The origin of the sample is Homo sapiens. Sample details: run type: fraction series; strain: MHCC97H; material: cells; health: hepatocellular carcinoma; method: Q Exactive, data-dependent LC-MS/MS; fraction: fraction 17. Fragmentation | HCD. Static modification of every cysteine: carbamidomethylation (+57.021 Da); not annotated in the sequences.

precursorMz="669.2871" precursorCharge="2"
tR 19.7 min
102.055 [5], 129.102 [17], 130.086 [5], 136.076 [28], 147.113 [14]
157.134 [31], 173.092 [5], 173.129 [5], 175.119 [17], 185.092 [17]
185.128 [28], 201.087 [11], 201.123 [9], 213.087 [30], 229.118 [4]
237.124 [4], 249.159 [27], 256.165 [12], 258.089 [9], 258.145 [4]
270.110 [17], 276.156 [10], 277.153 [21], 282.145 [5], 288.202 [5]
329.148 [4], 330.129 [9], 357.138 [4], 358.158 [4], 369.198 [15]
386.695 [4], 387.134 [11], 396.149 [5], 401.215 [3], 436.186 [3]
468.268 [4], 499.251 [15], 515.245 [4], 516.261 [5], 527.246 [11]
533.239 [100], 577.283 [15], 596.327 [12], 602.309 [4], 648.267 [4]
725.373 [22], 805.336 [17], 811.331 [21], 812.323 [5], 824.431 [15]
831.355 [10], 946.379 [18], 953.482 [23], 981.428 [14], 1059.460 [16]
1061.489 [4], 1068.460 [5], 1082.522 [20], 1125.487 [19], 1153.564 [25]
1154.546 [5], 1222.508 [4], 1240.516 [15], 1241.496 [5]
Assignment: PDGSGIYDPCEK
Confidence: 99%
Also possible: none in contention
Calculated mass: 1336.5605 Da
Error: -0.7 ppm
Share of listed intensity explained: 54%
Organism: Homo sapiens
Precursor neutral mass: 1336.560 Da
Assignments: 102.055 (immonium E), 129.102 (y1-H2O), 130.086 (y1-NH3), 136.076 (immonium Y), 147.113 (y1), 185.092 (a2), 213.087 (b2), 249.159 (int IY-CO), 258.089 (int PC), 258.145 (y2-H2O), 270.110 (b3), 276.156 (y2), 277.153 (int IY), 329.148 (a4), 357.138 (b4), 387.134 (int PCE), 396.149 (b5-H2O), 436.186 (y3), 499.251 (a6), 527.246 (b6), 533.239 (y4), 648.267 (y5), 805.336 (b8), 811.331 (y6), 981.428 (y8), 1068.460 (y9), 1125.487 (y10), 1222.508 (y11-H2O), 1240.516 (y11)